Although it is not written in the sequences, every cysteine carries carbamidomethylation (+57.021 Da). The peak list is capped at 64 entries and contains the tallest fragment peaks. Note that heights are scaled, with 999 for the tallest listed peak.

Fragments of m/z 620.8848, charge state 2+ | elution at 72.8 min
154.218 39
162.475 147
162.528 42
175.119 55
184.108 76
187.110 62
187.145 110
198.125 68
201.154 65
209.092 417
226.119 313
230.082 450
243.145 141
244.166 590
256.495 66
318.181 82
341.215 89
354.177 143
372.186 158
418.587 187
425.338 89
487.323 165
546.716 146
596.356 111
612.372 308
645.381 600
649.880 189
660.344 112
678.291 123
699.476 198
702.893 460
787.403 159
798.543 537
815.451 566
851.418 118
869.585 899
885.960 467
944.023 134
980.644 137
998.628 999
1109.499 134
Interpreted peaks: 226.119 b2-NH3; 243.145 b2; 341.215 int NLL; 354.177 b3-H2O; 372.186 b3; 487.323 y4; 612.372 precursor-NH3++; 699.476 y6; 798.543 y7; 869.585 y8; 998.628 y9
Best candidate: NKEAVLVNLLK (confident, 99%)
Elemental formula: C56H101N15O16
Calculated mass: 1239.7551 Da
Error: -0.0 ppm
Backbone bonds with an ion: 5 of 10
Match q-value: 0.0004
From protein: V-type proton ATPase subunit G (LOC113049814, A0A6P6K8L2)
Residues: 91-101
Observed mass: 1239.755 Da

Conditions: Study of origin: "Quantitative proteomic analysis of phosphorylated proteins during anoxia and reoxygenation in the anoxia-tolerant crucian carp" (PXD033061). The analysed material came from Carassius carassius. Conditions of this sample: material: brain; extract: phosphopeptides (TiO2 enrichment). Digestion was done with trypsin. MS used: Q Exactive.